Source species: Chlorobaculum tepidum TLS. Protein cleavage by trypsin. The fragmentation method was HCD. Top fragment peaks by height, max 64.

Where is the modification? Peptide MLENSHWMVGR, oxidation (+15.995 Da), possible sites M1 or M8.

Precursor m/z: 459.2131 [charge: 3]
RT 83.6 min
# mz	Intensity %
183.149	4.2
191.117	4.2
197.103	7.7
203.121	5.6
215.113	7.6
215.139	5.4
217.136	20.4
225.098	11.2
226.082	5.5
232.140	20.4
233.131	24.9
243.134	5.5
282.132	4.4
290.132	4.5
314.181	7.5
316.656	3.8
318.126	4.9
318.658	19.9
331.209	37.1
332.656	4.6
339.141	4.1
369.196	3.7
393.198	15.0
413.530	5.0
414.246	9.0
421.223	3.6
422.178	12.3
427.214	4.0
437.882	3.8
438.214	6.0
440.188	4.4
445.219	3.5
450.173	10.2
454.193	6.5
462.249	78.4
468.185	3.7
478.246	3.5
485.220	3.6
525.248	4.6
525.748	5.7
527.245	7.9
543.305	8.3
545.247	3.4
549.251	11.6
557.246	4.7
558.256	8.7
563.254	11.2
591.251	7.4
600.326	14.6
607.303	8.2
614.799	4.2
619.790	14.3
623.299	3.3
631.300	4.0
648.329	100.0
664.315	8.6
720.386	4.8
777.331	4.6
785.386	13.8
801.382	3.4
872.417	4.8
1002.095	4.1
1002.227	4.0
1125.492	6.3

The modification is placed on M1, which gives M(ox)LENSHWMVGR. The signal assigned to y(6)^2 at 393.198, y(4) at 462.249 and y(5) at 648.329 is compatible with M1 and not with M8.

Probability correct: 99%
Assigned peaks:
197.103 internal-SH-CO
215.113 y(2)-NH3
215.139 internal-LE-CO
225.098 internal-SH
232.140 y(2)
233.131 a(2)
243.134 internal-LE
290.132 internal-WM-CO
314.181 y(3)-NH3
318.126 internal-WM
331.209 y(3)
339.141 internal-NSH
393.198 y(6)^2
437.882 p-CH4SO^3
438.214 p-CH4SO^3 M+1
445.219 y(4)-NH3
462.249 y(4)
468.185 internal-ENSH
485.220 y(8)-NH3^2
527.245 b(5)-CH4SO
549.251 y(9)-H2O^2
558.256 y(9)^2
614.799 y(10)^2
631.300 y(5)-NH3
648.329 y(5)
785.386 y(6)
872.417 y(7)